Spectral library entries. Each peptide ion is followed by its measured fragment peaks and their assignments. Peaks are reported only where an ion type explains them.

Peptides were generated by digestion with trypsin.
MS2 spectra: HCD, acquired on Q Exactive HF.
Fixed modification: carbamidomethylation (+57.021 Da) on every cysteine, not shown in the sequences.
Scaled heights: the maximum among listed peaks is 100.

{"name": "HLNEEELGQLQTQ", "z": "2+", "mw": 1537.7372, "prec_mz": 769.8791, "masses": [110.072, 129.066, 130.050, 147.076, 186.087, 223.156, 230.113, 231.096, 242.149, 244.092, 248.124, 251.151, 299.170, 347.181, 358.171, 359.159, 365.194, 373.136, 376.183, 494.234, 502.176, 582.286, 623.274, 724.325, 734.307, 752.321, 847.387, 865.406, 922.423, 1022.490, 1023.484, 1032.464, 1033.449, 1050.483, 1146.542, 1163.570], "heights": [53, 10, 53, 100, 33, 32, 32, 13, 16, 7, 90, 47, 21, 25, 22, 6, 9, 9, 7, 18, 9, 6, 27, 13, 8, 80, 8, 36, 19, 6, 7, 7, 8, 47, 7, 15], "annotation": ["imm(H)", "y1-H2O", "y1-NH3", "y1", "GQ internal", "a2", "y2-H2O", "y2-NH3", "QL internal", "NE internal", "y2", "b2", "LGQ internal", "b3-H2O", "y3-H2O", "y3-NH3", "b3", "NEE internal", "y3", "b4", "NEEE internal", "b10²⁺", "b5", "a6", "b6-H2O", "b6", "b7-H2O", "b7", "b8", "a9", "a9+i", "b9-H2O", "b9-NH3", "b9", "b10-NH3", "b10"]}
Confidence in the match: 99%

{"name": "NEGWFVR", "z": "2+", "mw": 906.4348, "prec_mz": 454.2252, "masses": [72.081, 84.045, 87.056, 102.056, 112.087, 120.081, 158.093, 159.092, 175.119, 216.098, 226.083, 227.066, 244.089, 257.160, 274.189, 301.113, 391.176, 404.228, 421.256, 589.330, 607.340, 664.362, 793.415], "heights": [77, 29, 51, 61, 11, 70, 18, 36, 100, 35, 16, 13, 9, 11, 28, 5, 8, 11, 51, 10, 26, 72, 13], "annotation": ["imm(V)", "imm(E-H2O)", "a1", "imm(E)", "imm(R-NH3)", "imm(F)", "y1-NH3", "imm(W)", "y1", "a2", "b2-H2O", "b2-NH3", "b2", "y2-NH3", "y2", "b3", "GWF internal", "y3-NH3", "y3", "y4-H2O", "y4", "y5", "y6"]}
Confidence in the match: 99%